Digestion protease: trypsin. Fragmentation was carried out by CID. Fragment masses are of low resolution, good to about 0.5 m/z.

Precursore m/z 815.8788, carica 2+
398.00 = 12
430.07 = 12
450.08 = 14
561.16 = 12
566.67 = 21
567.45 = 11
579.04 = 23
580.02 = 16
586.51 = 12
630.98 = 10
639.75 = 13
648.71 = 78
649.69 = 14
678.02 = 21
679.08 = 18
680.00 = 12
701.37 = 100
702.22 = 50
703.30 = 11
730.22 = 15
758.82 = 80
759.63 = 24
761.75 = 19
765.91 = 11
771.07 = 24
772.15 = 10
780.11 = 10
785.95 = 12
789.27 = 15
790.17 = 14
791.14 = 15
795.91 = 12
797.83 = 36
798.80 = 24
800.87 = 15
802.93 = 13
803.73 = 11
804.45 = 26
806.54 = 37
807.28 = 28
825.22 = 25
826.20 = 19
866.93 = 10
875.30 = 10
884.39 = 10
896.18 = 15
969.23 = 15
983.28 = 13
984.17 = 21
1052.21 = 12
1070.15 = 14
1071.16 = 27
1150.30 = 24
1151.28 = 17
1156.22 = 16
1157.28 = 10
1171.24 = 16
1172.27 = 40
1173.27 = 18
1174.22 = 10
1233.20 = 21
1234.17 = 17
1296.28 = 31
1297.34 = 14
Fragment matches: y12-H2O^2 at 701.37, y13^2 at 758.82, parent-H2O^2 at 806.54, y6 at 825.22, y4 at 579.04, y10 at 1233.20, y5 at 678.02, y10+i at 1234.17, y7 at 896.18, y3 at 450.08, y9 at 1070.15, y8 at 983.28, b4 at 398.00, b10 at 1052.21, b5 or y4-H2O at 561.16, b6-NH3 at 630.98
Top hit: NPGEYSSAFVEQFR
Certainty: 99%
Next best: n/a
Precursor mass error: +0.4 ppm
Explained intensity: 32%
Backbone bonds with an ion: 9 of 13
Precursor neutral mass: 1629.743 Da